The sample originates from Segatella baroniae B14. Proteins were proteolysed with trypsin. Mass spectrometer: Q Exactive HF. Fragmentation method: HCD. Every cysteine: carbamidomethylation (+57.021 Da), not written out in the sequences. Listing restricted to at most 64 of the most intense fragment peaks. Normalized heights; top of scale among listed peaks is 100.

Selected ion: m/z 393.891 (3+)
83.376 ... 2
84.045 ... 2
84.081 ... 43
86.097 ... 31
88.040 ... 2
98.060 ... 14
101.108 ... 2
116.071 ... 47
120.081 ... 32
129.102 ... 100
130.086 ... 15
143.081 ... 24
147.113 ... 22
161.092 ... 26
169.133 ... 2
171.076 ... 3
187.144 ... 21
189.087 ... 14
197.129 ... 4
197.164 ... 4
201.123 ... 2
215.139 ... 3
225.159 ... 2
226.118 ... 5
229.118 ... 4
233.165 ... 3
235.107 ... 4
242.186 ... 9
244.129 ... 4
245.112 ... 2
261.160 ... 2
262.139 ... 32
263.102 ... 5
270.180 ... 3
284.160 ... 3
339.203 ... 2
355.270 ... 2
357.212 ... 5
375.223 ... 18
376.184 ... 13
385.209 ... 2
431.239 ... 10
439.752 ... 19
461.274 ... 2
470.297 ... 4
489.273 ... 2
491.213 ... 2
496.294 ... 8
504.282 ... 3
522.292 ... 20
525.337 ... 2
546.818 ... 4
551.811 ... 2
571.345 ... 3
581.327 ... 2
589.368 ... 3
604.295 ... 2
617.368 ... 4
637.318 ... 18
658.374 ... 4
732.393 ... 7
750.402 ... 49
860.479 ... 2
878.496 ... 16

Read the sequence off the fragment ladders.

With a charge of 3+, the precursor at m/z 393.891 amounts to 1178.651 Da as a neutral molecule.

From the C-terminus, the y series, with water plus one proton (19.018) as its origin:
y1 147.113: +128.095 = K
y2 262.139: +115.026 = D
y3 375.223: +113.084 = L/I
y4 522.292: +147.069 = F
y5 637.318: +115.026 = D
y6 750.402: +113.084 = L/I
y7 878.496: +128.094 = K
Gap between the last y ion and the whole peptide (MH+): 301.16 = unidentified residues

b series, reading in from the N-terminus, initial value a proton (1.007):
b2 189.087: +188.080 = a gap, perhaps G + M, or S + T
b? 658.374: +469.287 = unidentified residues

Joining the ladders at b 189.087 and y 878.496: 113.08 = L/I

Result: [188.080 Da]LKLDFLDK, incomplete where a mass is shown. Read L as L or I.

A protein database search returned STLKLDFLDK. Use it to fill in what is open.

188.080 Da is ST, whose residues add up to 188.080.
Total: 1178.655 Da calculated, 1178.651 Da from the precursor.

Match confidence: high, 99%
Annotation:
m/z 147.113: y(1)
m/z 262.139: y(2)
m/z 375.223: y(3)
m/z 522.292: y(4)
m/z 637.318: y(5)
m/z 750.402: y(6)
m/z 878.496: y(7)
m/z 439.752: y(7)²⁺
m/z 496.294: y(8)²⁺
m/z 546.818: y(9)²⁺
m/z 189.087: b(2)
m/z 658.374: b(6)
m/z 129.102: y(1)-H2O
m/z 130.086: y(1)-NH3
m/z 244.129: y(2)-H2O
m/z 245.112: y(2)-NH3
m/z 357.212: y(3)-H2O
m/z 504.282: y(4)-H2O
m/z 732.393: y(6)-H2O
m/z 860.479: y(7)-H2O
m/z 431.239: y(7)-NH3²⁺
m/z 171.076: b(2)-H2O
m/z 284.160: b(3)-H2O
m/z 525.337: b(5)-H2O
m/z 161.092: a(2)
m/z 187.144: int. TL-CO
m/z 197.129: int. TL-H2O
m/z 201.123: int. LD-CO
m/z 215.139: int. TL
m/z 229.118: int. LD
m/z 233.165: int. FL-CO
m/z 235.107: int. DF-CO
m/z 242.186: int. LK
m/z 261.160: int. FL
m/z 263.102: int. DF
m/z 355.270: int. LKL
m/z 376.184: int. LDF
m/z 470.297: int. LKLD
m/z 489.273: int. LDFL
m/z 491.213: int. DFLD
m/z 84.081: K-NH3 immonium
m/z 86.097: L/I immonium
m/z 88.040: D immonium
m/z 101.108: K immonium
m/z 120.081: F immonium